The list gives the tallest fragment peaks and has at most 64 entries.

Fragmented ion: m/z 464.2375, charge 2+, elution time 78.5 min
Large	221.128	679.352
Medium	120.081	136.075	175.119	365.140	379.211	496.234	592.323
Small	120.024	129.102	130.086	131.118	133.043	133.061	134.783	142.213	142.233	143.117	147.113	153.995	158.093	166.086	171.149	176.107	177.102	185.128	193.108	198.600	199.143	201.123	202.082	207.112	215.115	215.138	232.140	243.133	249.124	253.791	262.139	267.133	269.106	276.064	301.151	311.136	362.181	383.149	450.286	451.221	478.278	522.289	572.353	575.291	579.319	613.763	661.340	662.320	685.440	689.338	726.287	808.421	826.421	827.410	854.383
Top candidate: TFSNVFGR - 99%
Mods: none
Chemical formula: C42H62N12O12
Monoisotopic mass: 926.4610 Da
Precursor error: -0.6 ppm
Matched intensity: 64%
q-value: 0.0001
Protein: Lysine-specific demethylase 3B (KDM3B, Q7LBC6)
Protein positions: 764-771
Taxon: Homo sapiens
Order not shown by the fragments: none
Assigned peaks: y1 +R = 175.119 | y2 +G = 232.140 | y3 +F = 379.211 | y4 +V = 478.278 | y5 +N = 592.323 | y6 +S = 679.352 | y7 +F = 826.421 | b2 +TF = 249.124 | y1-NH3 = 158.093 | y2-NH3 = 215.115 | y3-NH3 = 362.181 | y5-NH3 = 575.291 | y6-H2O = 661.340 | y6-NH3 = 662.320 | a2 = 221.128 | int(SN) = 202.082 | int(SNV) = 301.151 | imm F = 120.081

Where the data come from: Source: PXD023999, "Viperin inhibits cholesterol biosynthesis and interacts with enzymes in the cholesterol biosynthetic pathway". organism=Homo sapiens. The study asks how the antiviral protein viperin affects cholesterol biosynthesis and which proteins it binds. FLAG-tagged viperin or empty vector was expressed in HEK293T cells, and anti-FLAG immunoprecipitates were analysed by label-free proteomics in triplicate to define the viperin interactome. The digesting enzyme was trypsin. Fragmentation was carried out by HCD, with Orbitrap Fusion as the instrument.